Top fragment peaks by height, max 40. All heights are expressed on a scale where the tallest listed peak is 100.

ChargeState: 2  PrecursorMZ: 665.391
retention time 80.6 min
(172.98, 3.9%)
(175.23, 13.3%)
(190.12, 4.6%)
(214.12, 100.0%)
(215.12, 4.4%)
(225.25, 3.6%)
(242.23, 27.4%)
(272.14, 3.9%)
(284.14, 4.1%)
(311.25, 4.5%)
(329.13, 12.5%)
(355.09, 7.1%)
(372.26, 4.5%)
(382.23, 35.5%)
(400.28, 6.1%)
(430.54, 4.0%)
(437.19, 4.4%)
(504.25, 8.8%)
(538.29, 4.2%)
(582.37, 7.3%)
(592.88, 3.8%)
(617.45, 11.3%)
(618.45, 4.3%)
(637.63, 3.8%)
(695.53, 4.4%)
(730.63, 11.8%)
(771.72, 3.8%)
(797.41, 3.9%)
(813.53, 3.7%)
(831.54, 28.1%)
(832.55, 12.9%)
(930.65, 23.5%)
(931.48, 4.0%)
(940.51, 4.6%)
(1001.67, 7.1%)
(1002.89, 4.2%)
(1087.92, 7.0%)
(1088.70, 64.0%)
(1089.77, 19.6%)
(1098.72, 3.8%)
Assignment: (cam)-ALSAVTLLTLDR
Certainty: leaning
Precursor neutral mass: 1328.767 Da
What each peak is: 214.12 -> a2, 1088.70 -> y10, 382.23 -> b4-H2O, 831.54 -> y7, 242.23 -> b2, 930.65 -> y8, 1089.77 -> y10 13C, 175.23 -> y1, 832.55 -> y7 13C, 329.13 -> b3, 730.63 -> y6, 617.45 -> y5, 504.25 -> y4, 582.37 -> b6-H2O, 1001.67 -> y9, 400.28 -> b4, 372.26 -> a4, 311.25 -> b3-H2O, 695.53 -> b7-H2O, 618.45 -> y5 13C, 931.48 -> y8 13C, 272.14 -> y2-H2O, 813.53 -> y7-H2O

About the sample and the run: Material from Methylorubrum extorquens PA1 was analysed. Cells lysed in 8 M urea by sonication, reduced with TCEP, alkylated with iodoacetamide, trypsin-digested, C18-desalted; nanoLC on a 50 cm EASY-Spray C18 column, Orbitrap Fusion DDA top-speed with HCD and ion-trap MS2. Sample details: strain: PA1; material: bacterial cells. Cleaved with trypsin. Instrument: Orbitrap Fusion (fragmentation by HCD). Fragment m/z values are accurate only to about 0.5.